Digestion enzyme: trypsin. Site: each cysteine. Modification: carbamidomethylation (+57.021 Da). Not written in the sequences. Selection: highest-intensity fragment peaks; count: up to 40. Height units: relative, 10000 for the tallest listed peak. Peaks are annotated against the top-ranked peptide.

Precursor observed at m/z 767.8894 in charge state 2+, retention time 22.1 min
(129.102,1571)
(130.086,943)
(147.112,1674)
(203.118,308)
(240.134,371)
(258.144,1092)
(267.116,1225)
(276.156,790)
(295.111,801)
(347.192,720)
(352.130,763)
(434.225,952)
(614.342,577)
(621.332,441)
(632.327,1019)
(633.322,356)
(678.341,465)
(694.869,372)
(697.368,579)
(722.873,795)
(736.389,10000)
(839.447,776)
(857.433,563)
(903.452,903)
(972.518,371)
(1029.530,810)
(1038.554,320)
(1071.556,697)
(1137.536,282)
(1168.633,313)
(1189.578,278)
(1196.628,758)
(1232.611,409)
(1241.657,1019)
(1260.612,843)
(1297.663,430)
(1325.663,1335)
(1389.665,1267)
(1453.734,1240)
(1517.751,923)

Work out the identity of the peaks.
147.112 (y(1) +K), 276.156 (y(2) +E), 347.192 (y(3) +A), 434.225 (y(4) +S), 632.327 (y(6) +PT), 857.433 (y(8) +PQ), 295.111 (b(2) +M[+15.9949]F), 352.130 (b(3) +G), 678.341 (b(6) +LGR), 903.452 (b(8) +PQ), 129.102 (y(1)-H2O), 130.086 (y(1)-NH3), 258.144 (y(2)-H2O), 614.342 (b(6)-CH4SO), 839.447 (b(8)-CH4SO), 267.116 (a(2))

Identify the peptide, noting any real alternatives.
M[+15.9949]FGLGRPQPTSAEK
Certainty: near certain, 99%